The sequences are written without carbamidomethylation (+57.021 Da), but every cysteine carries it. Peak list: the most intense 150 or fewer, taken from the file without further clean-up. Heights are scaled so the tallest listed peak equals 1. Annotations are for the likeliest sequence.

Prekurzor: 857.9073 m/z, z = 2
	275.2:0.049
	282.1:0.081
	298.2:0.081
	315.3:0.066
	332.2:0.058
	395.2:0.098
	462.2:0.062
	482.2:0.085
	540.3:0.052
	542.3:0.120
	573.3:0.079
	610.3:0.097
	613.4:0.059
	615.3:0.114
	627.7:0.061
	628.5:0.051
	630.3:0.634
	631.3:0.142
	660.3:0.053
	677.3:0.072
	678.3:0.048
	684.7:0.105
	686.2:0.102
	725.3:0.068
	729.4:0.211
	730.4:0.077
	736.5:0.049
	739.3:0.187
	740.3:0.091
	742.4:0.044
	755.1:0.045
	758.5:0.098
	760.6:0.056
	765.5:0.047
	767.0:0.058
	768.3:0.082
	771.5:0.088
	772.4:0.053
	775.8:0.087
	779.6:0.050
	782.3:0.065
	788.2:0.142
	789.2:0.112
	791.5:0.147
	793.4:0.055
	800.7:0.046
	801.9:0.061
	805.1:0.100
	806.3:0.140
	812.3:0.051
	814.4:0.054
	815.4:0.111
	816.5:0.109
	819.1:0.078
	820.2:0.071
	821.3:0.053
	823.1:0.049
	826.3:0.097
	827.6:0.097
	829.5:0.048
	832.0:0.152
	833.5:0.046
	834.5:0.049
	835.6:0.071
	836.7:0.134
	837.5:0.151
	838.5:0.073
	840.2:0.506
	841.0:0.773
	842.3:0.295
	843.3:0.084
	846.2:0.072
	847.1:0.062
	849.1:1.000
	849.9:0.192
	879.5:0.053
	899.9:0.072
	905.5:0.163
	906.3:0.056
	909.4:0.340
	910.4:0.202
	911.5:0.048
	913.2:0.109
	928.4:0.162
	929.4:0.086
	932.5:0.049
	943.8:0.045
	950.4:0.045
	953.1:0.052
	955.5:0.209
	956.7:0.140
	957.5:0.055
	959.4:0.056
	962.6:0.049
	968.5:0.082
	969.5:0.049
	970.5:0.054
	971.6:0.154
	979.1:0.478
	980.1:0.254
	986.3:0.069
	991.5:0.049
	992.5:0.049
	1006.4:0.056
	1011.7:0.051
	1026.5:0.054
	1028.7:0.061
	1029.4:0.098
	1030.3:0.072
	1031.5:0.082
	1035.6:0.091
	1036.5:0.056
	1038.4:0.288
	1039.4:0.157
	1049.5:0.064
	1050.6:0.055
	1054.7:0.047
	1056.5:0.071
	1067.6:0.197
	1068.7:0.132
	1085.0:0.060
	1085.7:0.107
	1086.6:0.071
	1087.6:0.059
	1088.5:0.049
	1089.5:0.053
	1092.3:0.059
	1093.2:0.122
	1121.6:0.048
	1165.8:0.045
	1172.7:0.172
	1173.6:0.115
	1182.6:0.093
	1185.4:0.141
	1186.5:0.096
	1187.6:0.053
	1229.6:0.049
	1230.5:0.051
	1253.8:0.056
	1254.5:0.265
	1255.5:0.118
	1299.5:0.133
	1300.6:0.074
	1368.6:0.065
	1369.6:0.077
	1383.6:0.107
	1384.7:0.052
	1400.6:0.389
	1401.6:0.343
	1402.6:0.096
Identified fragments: 482.2 y4, 610.3 y5 +Q, 739.3 y6 +E, 909.4 y8 +GL, 1038.4 y9 +E, 1185.4 y10 +F, 1299.5 y11 +N, 1400.6 y12 +T, 677.3 b5, 806.3 b6 +E, 1383.6 y12-NH3, 298.2 b2-NH3, 660.3 b5-NH3, 788.2 b6-H2O, 846.2 b7-NH3, 959.4 b8-NH3, 849.1 prec-H2O^2+, 740.3 y6 13C, 910.4 y8 13C, 1039.4 y9 13C, 1186.5 y10 13C, 1300.6 y11 13C, 1384.7 y12-NH3 13C, 1401.6 y12 13C
Peptide call: WQTNFEGLEQYTAK 99%
Theoretical neutral mass: 1713.7999 Da; Mass error: +0.1 ppm; Matched intensity: 26%; Bonds covered: 8 of 13; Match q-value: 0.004; Observed mass: 1713.800 Da; Residues the ladder does not order: W1-Q2, G7-L8, Y11-K14

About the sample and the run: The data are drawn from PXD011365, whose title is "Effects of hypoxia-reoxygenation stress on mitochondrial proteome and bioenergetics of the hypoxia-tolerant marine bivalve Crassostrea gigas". Taxon: Magallana gigas. Conditions of this sample: material: gill mitochondria; extract: phosphoprotein-enriched mitochondrial proteins. The peptides result from digestion with trypsin. Fragments were measured at unit resolution, so match them within 0.5 m/z.